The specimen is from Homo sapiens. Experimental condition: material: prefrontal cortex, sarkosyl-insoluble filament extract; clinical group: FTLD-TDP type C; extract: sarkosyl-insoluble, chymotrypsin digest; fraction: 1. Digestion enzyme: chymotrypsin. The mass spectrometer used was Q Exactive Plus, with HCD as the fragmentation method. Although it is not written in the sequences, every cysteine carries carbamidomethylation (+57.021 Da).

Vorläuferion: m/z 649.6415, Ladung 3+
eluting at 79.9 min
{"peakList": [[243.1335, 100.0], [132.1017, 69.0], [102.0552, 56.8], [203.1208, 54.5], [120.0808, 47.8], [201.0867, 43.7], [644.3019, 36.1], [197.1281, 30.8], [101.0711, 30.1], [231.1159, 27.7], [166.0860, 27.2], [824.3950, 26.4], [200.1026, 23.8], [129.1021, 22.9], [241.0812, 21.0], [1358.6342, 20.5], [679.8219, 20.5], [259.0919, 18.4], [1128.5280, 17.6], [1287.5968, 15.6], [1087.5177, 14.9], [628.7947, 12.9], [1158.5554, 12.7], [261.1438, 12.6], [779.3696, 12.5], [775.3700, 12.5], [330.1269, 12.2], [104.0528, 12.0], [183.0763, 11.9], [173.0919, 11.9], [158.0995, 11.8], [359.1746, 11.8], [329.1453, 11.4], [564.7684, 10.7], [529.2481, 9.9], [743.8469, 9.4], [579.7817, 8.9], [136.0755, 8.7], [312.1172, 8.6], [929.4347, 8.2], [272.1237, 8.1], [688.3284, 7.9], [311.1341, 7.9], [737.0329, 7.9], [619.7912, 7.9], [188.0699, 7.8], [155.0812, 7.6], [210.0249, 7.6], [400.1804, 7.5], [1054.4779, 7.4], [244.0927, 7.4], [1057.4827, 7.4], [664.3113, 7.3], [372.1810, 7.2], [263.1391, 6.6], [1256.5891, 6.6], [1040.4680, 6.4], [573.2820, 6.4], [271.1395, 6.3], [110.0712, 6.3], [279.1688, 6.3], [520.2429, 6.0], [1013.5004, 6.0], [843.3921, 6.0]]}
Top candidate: MVQN[Deamidated]GLSRAEAEAQAEEL [0.70]
Observed mass: 1945.903 Da
Fragment matches: imm. Q at 101.0711; imm. E at 102.0552; imm. M at 104.0528; y1 at 132.1017; internal AE-CO at 173.0919; internal AE-H2O at 183.0763; internal AQ at 200.1026; internal AE at 201.0867; a2 at 203.1208; b2 at 231.1159; internal EE-H2O at 241.0812; y2-H2O at 243.1335; internal QN[Deamidated] at 244.0927; internal EE at 259.0919; y2 at 261.1438; internal AQA at 271.1395; internal AEA at 272.1237; internal EAQ-H2O at 311.1341; internal EAE-H2O at 312.1172; internal EAQ at 329.1453; internal EAE at 330.1269; b3 at 359.1746; internal VQN[Deamidated]G at 400.1804; b11++ at 579.7817; b6 at 644.3019; b13++ at 679.8219; b14++ at 743.8469; b15++ at 779.3696; b10 at 1087.5177; b11 at 1158.5554; b12 at 1287.5968; b13 at 1358.6342